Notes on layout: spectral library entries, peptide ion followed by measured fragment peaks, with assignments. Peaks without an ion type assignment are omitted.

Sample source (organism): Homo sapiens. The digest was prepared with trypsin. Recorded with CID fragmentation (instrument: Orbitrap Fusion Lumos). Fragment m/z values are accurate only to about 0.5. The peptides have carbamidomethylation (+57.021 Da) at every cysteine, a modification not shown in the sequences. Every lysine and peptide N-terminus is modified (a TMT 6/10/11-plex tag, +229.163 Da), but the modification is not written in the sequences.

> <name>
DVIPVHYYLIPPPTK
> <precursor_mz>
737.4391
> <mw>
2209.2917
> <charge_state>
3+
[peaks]
336.39, 32 <y4^2>; 384.98, 202 <y5^2>; 445.99, 24 <b6^2>; 477.38, 11 <y2>; 527.63, 47 <b7^2>; 574.47, 41 <y3>; 575.42, 10 <y3 13C>; 609.24, 119 <b8^2>; 665.77, 662 <b9^2>; 671.50, 38 <y4>;
672.52, 17 <y4 13C>; 722.38, 1000 <b10^2>; 768.55, 601 <y5>; 769.52, 314 <y5 13C>; 881.62, 28 <y6>; 882.65, 17 <y6 13C>; 1442.90, 45 <b10>
END
Chance of being right: 99%